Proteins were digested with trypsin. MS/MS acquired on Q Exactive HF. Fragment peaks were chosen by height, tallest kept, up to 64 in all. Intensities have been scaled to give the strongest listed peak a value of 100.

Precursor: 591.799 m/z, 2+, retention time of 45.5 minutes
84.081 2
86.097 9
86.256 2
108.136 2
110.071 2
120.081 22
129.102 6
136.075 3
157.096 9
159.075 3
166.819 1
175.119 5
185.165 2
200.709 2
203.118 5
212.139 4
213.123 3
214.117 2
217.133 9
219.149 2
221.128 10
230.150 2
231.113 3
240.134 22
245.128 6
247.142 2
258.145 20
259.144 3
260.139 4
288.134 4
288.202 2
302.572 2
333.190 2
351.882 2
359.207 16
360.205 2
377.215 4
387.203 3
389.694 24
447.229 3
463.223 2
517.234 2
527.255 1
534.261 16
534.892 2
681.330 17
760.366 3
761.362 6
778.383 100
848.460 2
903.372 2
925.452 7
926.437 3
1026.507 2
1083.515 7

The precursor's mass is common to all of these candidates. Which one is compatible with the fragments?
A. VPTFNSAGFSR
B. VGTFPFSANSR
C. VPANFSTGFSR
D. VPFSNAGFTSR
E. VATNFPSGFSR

VGTFPFSANSR, candidate B. Matches (b and y ions) = 2 for A, 12 for B, 2 for C, 2 for D and 2 for E.

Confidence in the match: confident, 99%
Ion assignments:
| m/z | ion |
|---|---|
| 120.081 | imm. F |
| 129.102 | a2 |
| 157.096 | b2 |
| 159.075 | GT internal |
| 175.119 | y1 |
| 230.150 | a3 |
| 240.134 | b3-H2O |
| 245.128 | y2-NH3 |
| 258.145 | b3 |
| 387.203 | b4-H2O |
| 389.694 | y7++ |
| 447.229 | y4 |
| 463.223 | y8++ |
| 517.234 | y5-NH3 |
| 534.261 | y5 |
| 681.330 | y6 |
| 760.366 | y7-H2O |
| 761.362 | y7-NH3 |
| 778.383 | y7 |
| 925.452 | y8 |
| 1026.507 | y9 |
| 1083.515 | y10 |